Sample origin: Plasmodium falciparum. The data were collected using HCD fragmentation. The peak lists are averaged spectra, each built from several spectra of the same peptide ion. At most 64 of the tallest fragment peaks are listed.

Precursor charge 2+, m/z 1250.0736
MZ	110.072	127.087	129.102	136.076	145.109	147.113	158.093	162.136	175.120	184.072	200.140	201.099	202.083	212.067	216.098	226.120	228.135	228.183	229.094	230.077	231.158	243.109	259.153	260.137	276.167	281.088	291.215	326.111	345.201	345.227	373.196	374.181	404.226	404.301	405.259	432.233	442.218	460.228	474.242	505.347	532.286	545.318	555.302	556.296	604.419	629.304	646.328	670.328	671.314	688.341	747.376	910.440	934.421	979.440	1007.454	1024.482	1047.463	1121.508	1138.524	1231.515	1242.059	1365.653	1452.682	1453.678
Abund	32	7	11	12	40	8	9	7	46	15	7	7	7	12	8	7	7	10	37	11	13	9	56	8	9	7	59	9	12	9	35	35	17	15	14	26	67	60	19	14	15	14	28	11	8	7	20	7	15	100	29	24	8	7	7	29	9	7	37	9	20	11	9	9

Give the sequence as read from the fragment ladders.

The precursor m/z of 1250.0736 at charge 2+ translates to a neutral mass of 2498.133 Da.

y ladder (C-terminus first), start = water + proton (19.018):
y1 175.120: +156.102 = R
y2 276.167: +101.047 = T
y3 404.226: +128.059 = Q
y4 532.286: +128.060 = Q
y5 646.328: +114.042 = N
y6 747.376: +101.048 = T
y7 910.440: +163.064 = Y
y8 1024.482: +114.042 = N
y9 1138.524: +114.042 = N
y11 1365.653: +227.129 = possibly A + R, or L/I + N, or Q + V (order not shown)
y12 1452.682: +87.029 = S
MH+ - last y ion: 1046.46 = a gap that this step does not resolve

b series from the N-terminal end, starting value H+ (1.007):
b1 259.153: +258.146 = N with the terminal +144.10
b2 373.196: +114.043 = N
b3 460.228: +87.032 = S
b5 688.341: +228.113 = possibly D + L/I, or E + V, or M + P (order not shown)
b? 1047.463: +359.122 = a gap that this step does not resolve

So far the sequence reads [iTRAQ4plex]-NNS{228.113}{359.122}S{227.129}NNYTNQQTR, with masses in place of the unread parts.

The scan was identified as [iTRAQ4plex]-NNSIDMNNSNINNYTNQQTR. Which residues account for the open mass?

ID weighs 228.111, for the gap of 228.113.
MNN weighs 359.126, for the gap of 359.122.
NI weighs 227.127, for the gap of 227.129.
The whole peptide comes to 2498.133 Da, against 2498.133 measured.

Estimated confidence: 99%
Fragment annotation: {"136.08": "immonium Y", "145.11": "whole tag", "158.09": "y1-NH3+", "175.12": "y1+", "184.07": "int NS-H2O", "200.14": "int NI-CO", "201.10": "int NN-CO", "202.08": "int NS", "216.10": "int TN", "228.14": "int NI", "229.09": "int NN", "231.16": "a1+", "243.11": "int NQ", "259.15": "b1+", "276.17": "y2+", "345.20": "a2+", "373.20": "b2+", "404.23": "y3+", "432.23": "a3+", "442.22": "b3-H2O+", "460.23": "b3+", "532.29": "y4+", "555.30": "b4-H2O+", "556.30": "b4-H2O+ 13C", "629.30": "y5-NH3+", "646.33": "y5+", "670.33": "b5-H2O+", "671.31": "b5-NH3+", "688.34": "b5+", "747.38": "y6+", "910.44": "y7+", "1007.45": "y8-NH3+", "1024.48": "y8+", "1047.46": "b8+", "1121.51": "y9-NH3+", "1138.52": "y9+", "1231.52": "b10-NH3+", "1365.65": "y11+", "1452.68": "y12+", "1453.68": "y12+ 13C"}